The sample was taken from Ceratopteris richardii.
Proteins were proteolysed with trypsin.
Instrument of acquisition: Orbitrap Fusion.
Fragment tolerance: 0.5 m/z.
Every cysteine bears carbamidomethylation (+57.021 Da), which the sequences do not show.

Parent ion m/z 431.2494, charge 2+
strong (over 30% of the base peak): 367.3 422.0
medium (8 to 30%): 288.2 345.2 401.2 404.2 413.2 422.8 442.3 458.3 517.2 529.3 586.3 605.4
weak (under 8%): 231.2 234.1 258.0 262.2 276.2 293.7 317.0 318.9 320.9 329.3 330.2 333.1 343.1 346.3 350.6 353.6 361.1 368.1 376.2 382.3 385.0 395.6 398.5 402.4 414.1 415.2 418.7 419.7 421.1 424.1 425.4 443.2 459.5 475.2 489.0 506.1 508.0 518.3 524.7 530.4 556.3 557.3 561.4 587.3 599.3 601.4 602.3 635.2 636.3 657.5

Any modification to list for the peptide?
No reportable modification.

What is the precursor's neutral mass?
860.484 Da, which is the difference m/z − 1.00728 multiplied by 2.

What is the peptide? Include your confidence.
AGFGALGLR
Certainty: confident
Other possibilities: -

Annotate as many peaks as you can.
b3 (276.2); y2 (288.2); b4 (333.1); y3 (345.2); y7++ (367.3); b5 (404.2); precursor-H2O++ (422.0); y4 (458.3); b6 (517.2); b6 M+1 (518.3); y5 (529.3); y5 M+1 (530.4); b7-H2O (556.3); y6 (586.3); y6 M+1 (587.3)

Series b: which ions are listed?
b3, b4, b5 and b6.